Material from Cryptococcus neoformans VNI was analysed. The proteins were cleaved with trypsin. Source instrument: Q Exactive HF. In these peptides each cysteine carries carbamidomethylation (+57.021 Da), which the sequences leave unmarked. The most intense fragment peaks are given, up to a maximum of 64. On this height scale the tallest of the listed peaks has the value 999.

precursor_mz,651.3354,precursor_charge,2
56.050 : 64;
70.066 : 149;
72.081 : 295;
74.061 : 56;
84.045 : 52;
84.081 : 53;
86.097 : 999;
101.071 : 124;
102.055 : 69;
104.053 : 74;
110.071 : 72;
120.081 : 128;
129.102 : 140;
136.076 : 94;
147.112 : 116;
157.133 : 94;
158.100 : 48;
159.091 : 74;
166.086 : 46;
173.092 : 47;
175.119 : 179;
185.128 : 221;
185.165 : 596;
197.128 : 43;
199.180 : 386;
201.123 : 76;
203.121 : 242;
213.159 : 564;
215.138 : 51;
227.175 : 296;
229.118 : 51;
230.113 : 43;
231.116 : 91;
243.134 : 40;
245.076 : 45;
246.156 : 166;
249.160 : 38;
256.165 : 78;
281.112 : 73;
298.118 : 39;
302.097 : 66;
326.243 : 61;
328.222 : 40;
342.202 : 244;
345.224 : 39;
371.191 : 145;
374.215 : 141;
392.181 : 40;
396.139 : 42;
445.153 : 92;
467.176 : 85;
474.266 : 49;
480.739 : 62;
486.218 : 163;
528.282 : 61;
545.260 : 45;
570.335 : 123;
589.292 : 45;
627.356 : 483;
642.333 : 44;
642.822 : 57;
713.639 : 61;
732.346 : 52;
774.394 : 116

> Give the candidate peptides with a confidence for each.
1) IVEWM(ox)GPVQAR - firm, 99%

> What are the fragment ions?
70.07 (P immonium) | 72.08 (V immonium) | 84.05 (E-H2O immonium) | 86.10 (L/I immonium) | 101.07 (Q immonium) | 102.06 (E immonium) | 104.05 (M immonium) | 159.09 (W immonium) | 175.12 (y(1)) | 185.17 (a(2)) | 197.13 (internal PV) | 201.12 (internal VE-CO) | 213.16 (b(2)) | 229.12 (internal VE) | 246.16 (y(2)) | 342.20 (b(3)) | 374.22 (y(3)) | 480.74 (y(8)²⁺) | 528.28 (b(4)) | 545.26 (y(9)²⁺) | 570.34 (y(5)) | 627.36 (y(6)) | 642.33 (precursor-H2O²⁺) | 642.82 (precursor-NH3²⁺) | 774.39 (y(7))

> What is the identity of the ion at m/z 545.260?
The signal at m/z 545.260 corresponds to y(9)²⁺, namely the last 9 residues (EWMGPVQAR), charge 2+.

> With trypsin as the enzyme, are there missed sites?
No missed cleavages.